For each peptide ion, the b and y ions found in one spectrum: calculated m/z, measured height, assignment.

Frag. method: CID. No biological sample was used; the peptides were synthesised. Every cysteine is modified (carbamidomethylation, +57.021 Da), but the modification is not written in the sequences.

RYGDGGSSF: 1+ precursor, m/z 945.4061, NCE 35
<peaks>
m=320.172 h=2 b2
m=377.193 h=4 b3
m=454.193 h=1 y5
m=492.220 h=100 b4
m=549.242 h=1 b5
m=569.220 h=1 y6
m=606.263 h=2 b6
m=626.242 h=1 y7
m=693.295 h=2 b7
m=780.327 h=7 b8
m=789.305 h=2 y8
</peaks>

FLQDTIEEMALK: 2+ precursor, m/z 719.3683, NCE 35
<peaks>
m=260.197 h=10 y2
m=261.160 h=19 b2
m=331.234 h=16 y3
m=360.683 h=1 y6++
m=389.218 h=20 b3
m=417.225 h=1 y7++
m=462.274 h=20 y4
m=504.245 h=17 b4
m=589.292 h=100 y10++
m=591.317 h=33 y5
m=605.293 h=28 b5
m=645.834 h=26 y11++
m=833.444 h=44 y7
m=847.420 h=8 b7
m=934.491 h=35 y8
m=976.462 h=9 b8
m=1049.518 h=77 y9
m=1107.503 h=8 b9
m=1177.577 h=72 y10
m=1178.540 h=34 b10
m=1290.661 h=3 y11
m=1291.624 h=13 b11
</peaks>

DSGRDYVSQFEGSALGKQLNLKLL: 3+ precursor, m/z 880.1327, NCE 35
<peaks>
m=245.186 h=1 y2
m=260.088 h=1 b3
m=266.112 h=1 b5++
m=347.643 h=1 b6++
m=357.250 h=1 y6++
m=373.281 h=13 y3
m=397.177 h=2 b7++
m=416.189 h=3 b4
m=421.279 h=1 y7++
m=485.326 h=2 y8++
m=486.365 h=7 y4
m=504.723 h=6 b9++
m=513.837 h=6 y9++
m=531.216 h=10 b5
m=570.379 h=4 y10++
m=578.257 h=10 b10++
m=600.408 h=9 y5
m=605.898 h=3 y11++
m=642.778 h=7 b11++
m=649.414 h=4 y12++
m=671.289 h=10 b12++
m=677.924 h=7 y13++
m=694.279 h=13 b6
m=713.492 h=7 y6
m=714.805 h=9 b13++
m=742.446 h=10 y14++
m=750.323 h=19 b14++
m=793.348 h=89 b7
m=806.866 h=17 b15++
m=815.980 h=12 y15++
m=835.376 h=7 b16++
m=841.551 h=37 y7
m=880.380 h=1 b8
m=899.424 h=5 b17++
m=923.525 h=4 y17++
m=963.453 h=31 b18++
m=969.646 h=9 y8
m=973.060 h=4 y18++
m=1008.438 h=55 b9
m=1019.995 h=23 b19++
m=1026.667 h=32 y9
m=1054.591 h=11 y19++
m=1077.016 h=90 b20++
m=1133.559 h=100 b21++
m=1139.751 h=21 y10
m=1155.506 h=21 b10
m=1190.155 h=13 y21++
m=1197.606 h=87 b22++
m=1210.788 h=6 y11
m=1218.666 h=2 y22++
m=1284.549 h=27 b11
m=1297.820 h=2 y12
m=1341.571 h=8 b12
m=1354.842 h=7 y13
m=1428.603 h=9 b13
m=1483.884 h=3 y14
m=1499.640 h=17 b14
m=1612.724 h=16 b15
m=1630.953 h=1 y15
m=1669.745 h=5 b16
m=1759.011 h=1 y16
m=1797.840 h=1 b17
</peaks>

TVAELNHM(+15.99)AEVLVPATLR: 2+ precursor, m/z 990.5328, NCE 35
<peaks>
m=288.203 h=1 y2
m=389.251 h=2 y3
m=401.203 h=2 b4
m=460.288 h=1 y4
m=514.287 h=1 b5
m=534.824 h=1 y10++
m=557.341 h=100 y5
m=606.290 h=1 b11++
m=628.330 h=1 b6
m=656.409 h=20 y6
m=662.832 h=1 b12++
m=676.871 h=3 y12++
m=712.366 h=1 b13++
m=733.893 h=3 y13++
m=760.893 h=1 b14++
m=765.389 h=9 b7
m=769.493 h=16 y7
m=790.435 h=4 y14++
m=796.411 h=1 b15++
m=846.935 h=1 b16++
m=854.956 h=3 y15++
m=868.561 h=16 y8
m=890.475 h=9 y16++
m=903.477 h=1 b17++
m=912.424 h=10 b8
m=983.461 h=1 b9
m=997.604 h=8 y9
m=1068.641 h=17 y10
m=1112.504 h=9 b10
m=1211.573 h=11 b11
m=1215.677 h=13 y11
m=1324.657 h=17 b12
m=1352.735 h=12 y12
m=1423.725 h=72 b13
m=1466.778 h=8 y13
m=1520.778 h=1 b14
m=1579.862 h=2 y14
m=1591.815 h=2 b15
m=1692.863 h=1 b16
m=1708.905 h=1 y15
m=1779.942 h=1 y16
m=1805.947 h=2 b17
</peaks>

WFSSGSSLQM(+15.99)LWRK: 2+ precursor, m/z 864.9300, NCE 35
<peaks>
m=303.214 h=25 y2
m=334.155 h=18 b2
m=421.187 h=34 b3
m=489.293 h=33 y3
m=508.219 h=19 b4
m=539.297 h=18 y8++
m=565.241 h=16 b5
m=582.813 h=22 y9++
m=602.377 h=36 y4
m=611.324 h=15 y10++
m=652.273 h=14 b6
m=654.840 h=25 y11++
m=698.356 h=100 y12++
m=739.305 h=33 b7
m=749.413 h=75 y5
m=771.890 h=41 y13++
m=791.877 h=99 b13++
m=852.389 h=30 b8
m=877.471 h=20 y6
m=980.447 h=7 b9
m=990.555 h=31 y7
m=1077.587 h=49 y8
m=1127.483 h=6 b10
m=1164.619 h=33 y9
m=1221.641 h=40 y10
m=1240.567 h=10 b11
m=1308.673 h=32 y11
m=1395.705 h=53 y12
m=1542.773 h=1 y13
m=1582.747 h=7 b13
</peaks>